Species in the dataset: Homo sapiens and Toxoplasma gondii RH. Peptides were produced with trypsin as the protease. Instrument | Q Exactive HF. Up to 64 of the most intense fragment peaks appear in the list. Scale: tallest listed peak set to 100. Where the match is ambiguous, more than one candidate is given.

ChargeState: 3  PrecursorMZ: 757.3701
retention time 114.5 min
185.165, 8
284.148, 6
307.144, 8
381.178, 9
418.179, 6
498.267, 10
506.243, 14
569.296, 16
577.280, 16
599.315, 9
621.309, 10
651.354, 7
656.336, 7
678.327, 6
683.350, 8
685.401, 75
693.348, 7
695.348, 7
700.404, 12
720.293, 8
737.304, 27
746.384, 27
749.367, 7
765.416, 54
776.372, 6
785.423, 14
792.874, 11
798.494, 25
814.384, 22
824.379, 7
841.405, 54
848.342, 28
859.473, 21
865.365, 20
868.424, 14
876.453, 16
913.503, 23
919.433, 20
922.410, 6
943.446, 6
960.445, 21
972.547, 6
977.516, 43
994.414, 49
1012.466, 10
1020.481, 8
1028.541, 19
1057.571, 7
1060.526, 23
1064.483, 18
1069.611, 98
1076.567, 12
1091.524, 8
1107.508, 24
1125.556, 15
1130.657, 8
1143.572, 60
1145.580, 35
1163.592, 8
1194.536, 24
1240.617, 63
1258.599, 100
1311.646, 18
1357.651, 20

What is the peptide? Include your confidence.
APTIGEPVPDVSLEQC(+57.02)AAQC(+57.02)K
How sure: almost certain, 99%

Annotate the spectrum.
y2 at 307.144 | y3-NH3 at 418.179 | y4 at 506.243 | b6 at 569.296 | y5 at 577.280 | y6-NH3 at 720.293 | y6 at 737.304 | b8 at 765.416 | y7-NH3 at 848.342 | y7 at 865.365 | y8 at 994.414 | b11 at 1076.567 | y20-NH3 2+ at 1091.524 | y9 at 1107.508 | b12-H2O at 1145.580 | b12 at 1163.592 | y10 at 1194.536

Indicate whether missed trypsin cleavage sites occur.
None present.